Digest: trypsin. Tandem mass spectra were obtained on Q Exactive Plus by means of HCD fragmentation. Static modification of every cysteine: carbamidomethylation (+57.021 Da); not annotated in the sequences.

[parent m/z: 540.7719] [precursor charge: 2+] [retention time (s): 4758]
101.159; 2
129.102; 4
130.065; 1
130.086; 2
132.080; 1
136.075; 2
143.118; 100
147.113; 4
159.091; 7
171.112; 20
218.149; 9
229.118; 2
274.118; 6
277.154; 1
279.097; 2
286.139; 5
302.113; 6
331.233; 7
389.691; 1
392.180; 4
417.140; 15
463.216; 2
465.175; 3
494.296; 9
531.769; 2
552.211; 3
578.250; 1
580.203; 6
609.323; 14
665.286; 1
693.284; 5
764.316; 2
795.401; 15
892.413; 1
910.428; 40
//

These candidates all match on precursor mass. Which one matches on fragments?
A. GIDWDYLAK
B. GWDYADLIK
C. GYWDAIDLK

A.

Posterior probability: 99%
Peak annotations:
129.102	y1-18
130.086	y1-17
136.075	immonium Y
143.118	a2
147.113	y1
159.091	immonium W
171.112	b2
218.149	y2
229.118	int. ID
274.118	int. DW-28
277.154	int. YL
279.097	int. DY
286.139	b3
302.113	int. DW
331.233	y3
389.691	y6-17^2+
392.180	int. DYL
417.140	int. DWD
463.216	int. DYLA
465.175	int. WDY
494.296	y4
531.769	p-18^2+
580.203	int. DWDY
609.323	y5
795.401	y6
892.413	y7-18
910.428	y7